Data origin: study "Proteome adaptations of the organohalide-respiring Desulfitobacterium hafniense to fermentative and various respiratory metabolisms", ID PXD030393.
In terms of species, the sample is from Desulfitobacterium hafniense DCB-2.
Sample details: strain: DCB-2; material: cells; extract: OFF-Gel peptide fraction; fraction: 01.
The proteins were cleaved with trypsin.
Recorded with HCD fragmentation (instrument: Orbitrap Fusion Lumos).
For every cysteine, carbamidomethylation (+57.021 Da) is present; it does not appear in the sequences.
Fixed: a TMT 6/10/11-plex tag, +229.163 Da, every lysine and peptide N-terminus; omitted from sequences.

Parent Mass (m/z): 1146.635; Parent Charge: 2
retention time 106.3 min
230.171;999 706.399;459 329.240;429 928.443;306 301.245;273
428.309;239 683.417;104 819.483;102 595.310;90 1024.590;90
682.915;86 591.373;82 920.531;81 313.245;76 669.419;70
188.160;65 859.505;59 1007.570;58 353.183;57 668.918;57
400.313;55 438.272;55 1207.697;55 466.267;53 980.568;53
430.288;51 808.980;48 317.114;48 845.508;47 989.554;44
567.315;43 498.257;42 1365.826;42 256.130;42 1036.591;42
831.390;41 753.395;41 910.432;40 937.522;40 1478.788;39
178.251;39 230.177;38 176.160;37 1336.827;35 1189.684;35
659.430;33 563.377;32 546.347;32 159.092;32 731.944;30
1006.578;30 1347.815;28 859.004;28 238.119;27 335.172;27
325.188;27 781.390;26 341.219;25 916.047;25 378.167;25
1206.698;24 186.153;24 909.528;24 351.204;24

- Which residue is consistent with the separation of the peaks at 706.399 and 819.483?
  A residue mass of 113.084, that of leucine or isoleucine (L/I), matches the observed gap of 113.084.

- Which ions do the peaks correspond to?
  y7 at 831.390 | y8 at 928.443 | b1 at 329.240 | b2 at 428.309 | b3 at 591.373 | b4 at 706.399 | b5 at 819.483 | b6 at 920.531 | b7 at 1007.570 | b8(2+) at 682.915 | b12(2+) at 859.004 | y8-18 at 910.432 | b7-18 at 989.554 | a1 at 301.245 | a2 at 400.313 | a3 at 563.377 | internal PGT-18 at 238.119 | internal PGT at 256.130 | internal PPGT at 353.183 | internal VYD at 378.167 | internal PPGTI at 466.267 | internal PGTIE at 498.257 | internal TSK at 546.347 | internal PPGTIE at 595.310 | internal ITSK at 659.430 | Imm-W at 159.092 | cleaved tag at 230.171 | b8(2+)+i at 683.417

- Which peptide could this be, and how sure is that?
  VVYDITSKPPGTIEWE
Reliability: almost certain, 99%

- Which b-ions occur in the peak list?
  b1, b2, b3, b4, b5, b6, b7, b8 and b12.